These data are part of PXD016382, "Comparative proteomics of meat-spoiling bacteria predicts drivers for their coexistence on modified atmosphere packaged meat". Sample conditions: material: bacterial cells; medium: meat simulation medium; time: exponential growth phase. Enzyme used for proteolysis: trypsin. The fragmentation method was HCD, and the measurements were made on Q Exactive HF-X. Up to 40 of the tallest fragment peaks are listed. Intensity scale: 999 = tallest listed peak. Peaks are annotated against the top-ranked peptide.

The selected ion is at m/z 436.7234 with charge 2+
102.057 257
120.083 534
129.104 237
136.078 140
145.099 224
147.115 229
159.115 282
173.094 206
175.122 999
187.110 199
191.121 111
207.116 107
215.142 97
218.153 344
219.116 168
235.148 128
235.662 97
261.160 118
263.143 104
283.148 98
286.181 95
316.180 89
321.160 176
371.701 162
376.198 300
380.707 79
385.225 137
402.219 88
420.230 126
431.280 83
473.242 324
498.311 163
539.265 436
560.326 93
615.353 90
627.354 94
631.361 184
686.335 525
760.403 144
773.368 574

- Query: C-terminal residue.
  R, that is, arginine.

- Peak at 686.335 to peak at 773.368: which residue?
  Gap 87.033: serine (S), residue mass 87.032.

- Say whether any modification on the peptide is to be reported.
  No, none to report.

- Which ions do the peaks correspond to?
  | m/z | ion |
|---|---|
| 175.122 | y1 |
| 376.198 | y3 |
| 539.265 | y4 |
| 686.335 | y5 |
| 773.368 | y6 |
| 187.110 | b2 |
| 159.115 | a2 |
| 120.083 | imm(F) |
| 136.078 | imm(Y) |

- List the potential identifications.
  VSFYSNR (prob. 99%)

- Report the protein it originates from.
  Anion ABC transporter (Permease)-Major facilitator superfamily MFS_1 transporter (BTBSAS_10108, A0A1D2KVI3, Brochothrix thermosphacta), residues 401 to 407.

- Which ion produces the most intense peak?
  m/z 175.122 is assigned as y1, that is, the last residue (R), charge 1+.

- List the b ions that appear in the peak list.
  b2.

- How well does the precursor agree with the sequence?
  theoretical_mz=436.7167; error=+15.4 ppm.